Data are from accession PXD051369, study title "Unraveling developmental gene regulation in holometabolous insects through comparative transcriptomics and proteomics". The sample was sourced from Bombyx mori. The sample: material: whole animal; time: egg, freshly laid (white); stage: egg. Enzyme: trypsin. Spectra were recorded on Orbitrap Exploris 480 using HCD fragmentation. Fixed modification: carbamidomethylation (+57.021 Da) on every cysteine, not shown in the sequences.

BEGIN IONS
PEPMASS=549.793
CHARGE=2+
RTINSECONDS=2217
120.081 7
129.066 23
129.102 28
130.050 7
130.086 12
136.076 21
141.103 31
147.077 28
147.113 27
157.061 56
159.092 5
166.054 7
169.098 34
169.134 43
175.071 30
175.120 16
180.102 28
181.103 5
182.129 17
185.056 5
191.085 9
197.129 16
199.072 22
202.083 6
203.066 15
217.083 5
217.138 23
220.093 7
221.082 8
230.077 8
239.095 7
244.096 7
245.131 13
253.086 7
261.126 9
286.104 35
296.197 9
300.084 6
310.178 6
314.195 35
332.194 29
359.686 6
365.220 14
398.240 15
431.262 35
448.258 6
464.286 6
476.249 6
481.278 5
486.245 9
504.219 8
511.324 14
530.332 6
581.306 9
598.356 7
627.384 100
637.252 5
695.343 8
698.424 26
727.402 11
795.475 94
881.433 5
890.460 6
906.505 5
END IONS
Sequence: SSEPAPVVGQK [99%]
Monoisotopic mass: 1097.5717 Da | Intensity explained: 67% | Backbone bonds with an ion: 8 of 10 | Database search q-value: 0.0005 | Precursor neutral mass: 1097.571 Da
Marked peaks: y1-H2O 129.102, y1-NH3 130.086, PA-CO internal 141.103, a2 147.077, y1 147.113, b2-H2O 157.061, PA internal 169.098, PV-CO internal 169.134, b2 175.071, PV internal 197.129, SE-H2O internal 199.072, SE internal 217.083, b3-H2O 286.104, PVV internal 296.197, y6++ 314.195, y3 332.194, PAPV internal 365.220, y8++ 398.240, y4 431.262, PAPVV internal 464.286, PVVGQ internal 481.278, y5 530.332, y6 627.384, y7 698.424, y8 795.475, y9-H2O 906.505